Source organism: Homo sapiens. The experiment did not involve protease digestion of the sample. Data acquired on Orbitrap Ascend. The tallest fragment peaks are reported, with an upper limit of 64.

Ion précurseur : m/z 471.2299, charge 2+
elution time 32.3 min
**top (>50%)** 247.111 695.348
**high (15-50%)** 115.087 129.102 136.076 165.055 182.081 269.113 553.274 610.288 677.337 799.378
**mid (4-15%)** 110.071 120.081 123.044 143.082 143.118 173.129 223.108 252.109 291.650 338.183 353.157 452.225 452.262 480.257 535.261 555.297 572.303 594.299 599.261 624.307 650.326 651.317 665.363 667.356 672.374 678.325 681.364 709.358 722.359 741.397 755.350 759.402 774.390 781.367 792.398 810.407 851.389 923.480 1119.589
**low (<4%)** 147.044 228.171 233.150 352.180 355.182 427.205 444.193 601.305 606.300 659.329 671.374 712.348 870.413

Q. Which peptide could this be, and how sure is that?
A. AASLHNTPM
How sure: 99%

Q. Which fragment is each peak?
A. 110.071 is Imm-H | 115.087 is a2+ | 143.082 is b2+ | 247.111 is y2+ | 252.109 is HN internal | 338.183 is SLH internal | 353.157 is HNT internal | 444.193 is y4-H2O+ | 452.225 is SLHN internal | 452.262 is a5+ | 480.257 is b5+ | 594.299 is b6+ | 599.261 is y5+ | 667.356 is a7+ | 677.337 is b7-H2O+ | 678.325 is b7-NH3+ | 695.348 is b7+ | 712.348 is y6+ | 774.390 is b8-H2O+ | 781.367 is y7-H2O+ | 792.398 is b8+ | 799.378 is y7+ | 870.413 is y8+

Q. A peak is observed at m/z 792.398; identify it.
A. The signal at m/z 792.398 is annotated b8+: the first 8 residues (AASLHNTP), charge 1+.

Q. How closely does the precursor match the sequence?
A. The m/z should be 471.2291 in theory, so the error is +1.7 ppm.

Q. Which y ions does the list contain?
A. y2, y5, y6, y7 and y8.